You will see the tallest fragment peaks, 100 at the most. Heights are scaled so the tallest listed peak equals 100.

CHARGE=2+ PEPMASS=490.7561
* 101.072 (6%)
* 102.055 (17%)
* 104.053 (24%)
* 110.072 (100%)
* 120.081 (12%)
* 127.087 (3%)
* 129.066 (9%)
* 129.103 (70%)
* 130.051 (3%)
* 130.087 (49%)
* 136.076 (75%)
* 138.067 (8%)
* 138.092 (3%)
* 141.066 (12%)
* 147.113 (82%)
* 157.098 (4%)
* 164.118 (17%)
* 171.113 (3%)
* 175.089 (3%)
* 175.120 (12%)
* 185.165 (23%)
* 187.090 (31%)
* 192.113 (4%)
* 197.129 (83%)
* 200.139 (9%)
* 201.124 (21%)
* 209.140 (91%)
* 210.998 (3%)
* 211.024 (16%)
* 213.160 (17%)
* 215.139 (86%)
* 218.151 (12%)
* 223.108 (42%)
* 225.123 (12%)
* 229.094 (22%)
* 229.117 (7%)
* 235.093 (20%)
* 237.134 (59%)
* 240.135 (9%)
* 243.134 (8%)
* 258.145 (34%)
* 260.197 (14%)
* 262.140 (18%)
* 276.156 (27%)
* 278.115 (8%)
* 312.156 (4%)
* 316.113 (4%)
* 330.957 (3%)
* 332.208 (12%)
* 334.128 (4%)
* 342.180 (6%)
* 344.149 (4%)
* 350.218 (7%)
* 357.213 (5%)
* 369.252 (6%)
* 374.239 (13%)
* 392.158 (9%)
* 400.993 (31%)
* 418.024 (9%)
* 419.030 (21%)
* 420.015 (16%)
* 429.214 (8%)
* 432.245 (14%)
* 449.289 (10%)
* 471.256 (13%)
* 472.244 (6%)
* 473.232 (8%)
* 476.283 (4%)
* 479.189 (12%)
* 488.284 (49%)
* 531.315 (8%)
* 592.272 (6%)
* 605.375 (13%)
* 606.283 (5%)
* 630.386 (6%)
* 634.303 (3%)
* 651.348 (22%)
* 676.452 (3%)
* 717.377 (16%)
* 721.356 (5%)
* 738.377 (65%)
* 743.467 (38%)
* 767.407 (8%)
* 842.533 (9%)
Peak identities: [(102.055, "a(1)"), (129.103, "y(1)-H2O"), (130.087, "y(1)-NH3"), (136.076, "immonium Y"), (147.113, "y(1)"), (215.139, "a(2)"), (225.123, "b(2)-H2O"), (243.134, "b(2)"), (260.197, "y(2)"), (312.156, "b(3)-H2O"), (342.180, "int(NNI)"), (357.213, "y(3)-NH3"), (374.239, "y(3)"), (392.158, "int(YNN)"), (471.256, "y(4)-NH3"), (479.189, "int(SYNN)"), (488.284, "y(4)"), (651.348, "y(5)"), (721.356, "y(6)-NH3"), (738.377, "y(6)")]
Interpretation: ELSYNNIK
Match confidence: 99%
Alternatives: none
PTMs: none | Precursor mass error: +0.2 ppm | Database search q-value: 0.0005 | From protein: Bifunctional purine biosynthesis protein PurH (purH, P12048) | Protein positions: 246-253 | Protein's organism: Bacillus subtilis | Order not fixed by the main ion series: E1-L2

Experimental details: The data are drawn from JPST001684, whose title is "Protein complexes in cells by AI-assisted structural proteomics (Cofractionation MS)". Organism of origin: Bacillus subtilis subsp. subtilis str. 168. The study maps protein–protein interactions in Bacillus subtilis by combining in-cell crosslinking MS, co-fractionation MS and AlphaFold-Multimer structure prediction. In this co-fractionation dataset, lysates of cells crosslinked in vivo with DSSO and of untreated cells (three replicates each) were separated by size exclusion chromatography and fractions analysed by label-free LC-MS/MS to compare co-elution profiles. Sample details: strain: 168. The enzyme used for digestion was trypsin. Acquired on Q Exactive.